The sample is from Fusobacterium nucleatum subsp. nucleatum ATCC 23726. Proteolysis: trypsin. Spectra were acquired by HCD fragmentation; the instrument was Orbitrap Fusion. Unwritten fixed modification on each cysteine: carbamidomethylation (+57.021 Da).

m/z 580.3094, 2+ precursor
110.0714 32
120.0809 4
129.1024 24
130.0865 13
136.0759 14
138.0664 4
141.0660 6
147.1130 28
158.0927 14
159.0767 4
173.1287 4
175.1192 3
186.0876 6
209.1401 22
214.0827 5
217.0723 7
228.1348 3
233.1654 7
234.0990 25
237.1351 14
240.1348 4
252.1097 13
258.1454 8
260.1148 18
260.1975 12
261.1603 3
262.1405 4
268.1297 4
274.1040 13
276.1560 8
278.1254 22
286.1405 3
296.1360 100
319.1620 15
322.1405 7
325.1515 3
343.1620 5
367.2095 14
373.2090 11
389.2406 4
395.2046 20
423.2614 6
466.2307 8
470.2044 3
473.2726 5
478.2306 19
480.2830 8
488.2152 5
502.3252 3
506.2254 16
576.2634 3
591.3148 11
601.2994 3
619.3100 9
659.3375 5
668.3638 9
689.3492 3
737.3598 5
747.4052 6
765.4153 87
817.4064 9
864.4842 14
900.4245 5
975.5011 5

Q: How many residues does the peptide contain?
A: Length: 11 residues.

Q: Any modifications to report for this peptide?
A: No modification to report.

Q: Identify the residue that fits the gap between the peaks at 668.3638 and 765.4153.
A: The interval measures 97.0515 and matches proline (P), residue mass 97.0528.

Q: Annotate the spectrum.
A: y1+ (147.11), y2+ (260.20), y3+ (423.26), y4+ (480.28), y6+ (668.36), y7+ (765.42), y8+ (864.48), b2+ (159.08), b3+ (296.14), b4+ (395.20), b8+ (737.36), b9+ (900.42), y1-H2O+ (129.10), y1-NH3+ (130.09), y7-H2O+ (747.41), b2-H2O+ (141.07), b3-H2O+ (278.13), a4+ (367.21), internal HV-CO (209.14), internal HV (237.14), internal PST-H2O (268.13), internal PST (286.14), internal TGY (322.14), internal PSTG (343.16), internal PSTGY (506.23), internal PSTGYL (619.31), imm H (110.07), imm Y (136.08)

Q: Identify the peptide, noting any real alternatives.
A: {"GTHVPSTGYLK": 0.99}

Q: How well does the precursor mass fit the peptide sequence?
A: A theoretical m/z of 580.3089 puts the error at +0.8 ppm.

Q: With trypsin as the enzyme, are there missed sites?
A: Zero missed sites.

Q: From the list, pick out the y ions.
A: y1, y2, y3, y4, y6, y7 and y8.